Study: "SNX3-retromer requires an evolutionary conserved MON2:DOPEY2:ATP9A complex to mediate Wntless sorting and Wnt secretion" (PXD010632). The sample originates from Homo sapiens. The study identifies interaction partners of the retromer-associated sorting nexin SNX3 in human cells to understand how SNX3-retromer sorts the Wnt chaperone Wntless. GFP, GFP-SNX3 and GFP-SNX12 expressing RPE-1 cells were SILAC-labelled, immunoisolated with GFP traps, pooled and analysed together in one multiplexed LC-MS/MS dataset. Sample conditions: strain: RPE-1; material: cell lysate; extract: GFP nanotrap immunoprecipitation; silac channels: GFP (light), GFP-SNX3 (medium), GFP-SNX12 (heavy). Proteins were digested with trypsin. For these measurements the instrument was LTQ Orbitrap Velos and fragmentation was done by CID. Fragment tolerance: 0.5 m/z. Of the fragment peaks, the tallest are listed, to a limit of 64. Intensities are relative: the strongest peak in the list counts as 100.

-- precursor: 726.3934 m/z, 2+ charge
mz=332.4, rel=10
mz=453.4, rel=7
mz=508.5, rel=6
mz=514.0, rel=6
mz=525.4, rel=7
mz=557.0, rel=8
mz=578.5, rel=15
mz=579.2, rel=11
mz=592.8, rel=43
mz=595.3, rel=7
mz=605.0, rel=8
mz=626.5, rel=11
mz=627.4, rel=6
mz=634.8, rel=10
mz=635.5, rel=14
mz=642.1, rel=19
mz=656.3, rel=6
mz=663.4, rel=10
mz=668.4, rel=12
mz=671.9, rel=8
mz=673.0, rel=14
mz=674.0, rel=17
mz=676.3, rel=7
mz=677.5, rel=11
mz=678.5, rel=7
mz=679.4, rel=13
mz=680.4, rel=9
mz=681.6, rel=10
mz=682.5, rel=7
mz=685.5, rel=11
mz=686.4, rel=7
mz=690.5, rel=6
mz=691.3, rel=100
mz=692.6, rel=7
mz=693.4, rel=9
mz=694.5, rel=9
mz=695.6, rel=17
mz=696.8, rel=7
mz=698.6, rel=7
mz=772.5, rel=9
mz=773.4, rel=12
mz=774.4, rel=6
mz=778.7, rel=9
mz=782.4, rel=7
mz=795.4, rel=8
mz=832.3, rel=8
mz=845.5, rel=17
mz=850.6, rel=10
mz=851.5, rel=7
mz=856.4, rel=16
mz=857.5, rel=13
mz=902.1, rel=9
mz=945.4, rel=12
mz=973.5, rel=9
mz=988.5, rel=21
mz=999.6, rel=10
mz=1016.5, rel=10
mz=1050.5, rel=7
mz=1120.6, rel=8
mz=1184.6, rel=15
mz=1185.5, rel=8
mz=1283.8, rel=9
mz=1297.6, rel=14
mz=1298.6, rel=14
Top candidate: PAYFQR[Label:13C(6)15N(4)]PENALK[Label:13C(6)15N(2)] (near certain, 99%)
Chemical formula: C54[13C]12H100N12[15N]6O18; Calculated mass: 1450.7688 Da; Precursor mass error: +2.4 ppm; Backbone bonds with an ion: 8 of 11; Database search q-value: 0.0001; Species: Homo sapiens; Order not fixed by the main ion series: P1-A2, P7-E8, N9-A10
Interpreted peaks:
- y4, 453.4
- a5, 579.2
- b10++, 592.8
- y6, 679.4
- b6, 773.4
- b6 isotope, 774.4
- y7, 845.5
- y8, 973.5
- b8, 999.6
- y9, 1120.6
- b10, 1184.6
- b10 isotope, 1185.5
- y10, 1283.8
- b11, 1297.6
- b11 isotope, 1298.6